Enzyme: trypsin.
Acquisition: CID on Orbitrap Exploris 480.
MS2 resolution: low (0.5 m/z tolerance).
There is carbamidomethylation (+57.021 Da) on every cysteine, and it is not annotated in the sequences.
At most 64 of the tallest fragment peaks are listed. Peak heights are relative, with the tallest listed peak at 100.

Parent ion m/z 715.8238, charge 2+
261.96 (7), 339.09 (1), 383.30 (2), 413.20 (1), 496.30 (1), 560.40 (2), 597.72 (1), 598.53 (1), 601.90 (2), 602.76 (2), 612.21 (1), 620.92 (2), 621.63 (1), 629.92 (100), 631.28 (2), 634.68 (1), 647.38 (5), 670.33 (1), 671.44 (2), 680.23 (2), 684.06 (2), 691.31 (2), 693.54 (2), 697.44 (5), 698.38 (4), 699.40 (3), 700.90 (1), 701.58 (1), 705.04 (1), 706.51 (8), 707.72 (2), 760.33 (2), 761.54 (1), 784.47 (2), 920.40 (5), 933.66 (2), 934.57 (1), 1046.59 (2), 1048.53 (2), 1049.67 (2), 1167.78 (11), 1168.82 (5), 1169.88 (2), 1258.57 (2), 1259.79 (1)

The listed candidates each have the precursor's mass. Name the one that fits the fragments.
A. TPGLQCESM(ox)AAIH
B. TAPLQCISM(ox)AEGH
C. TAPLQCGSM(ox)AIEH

Answer B: TAPLQCISM(ox)AEGH. Ion types: b and y; matched: 1 for A, 11 for B and 7 for C.

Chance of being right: 0.98
Fragment annotation:
y5: 560.40
y6 +S: 647.38
y8 +CI: 920.40
y9 +Q: 1048.53
y11++ +PL: 629.92
b6: 671.44
b7 +I: 784.47
y11-H2O++: 620.92
precursor-H2O++: 706.51
y9 isotope: 1049.67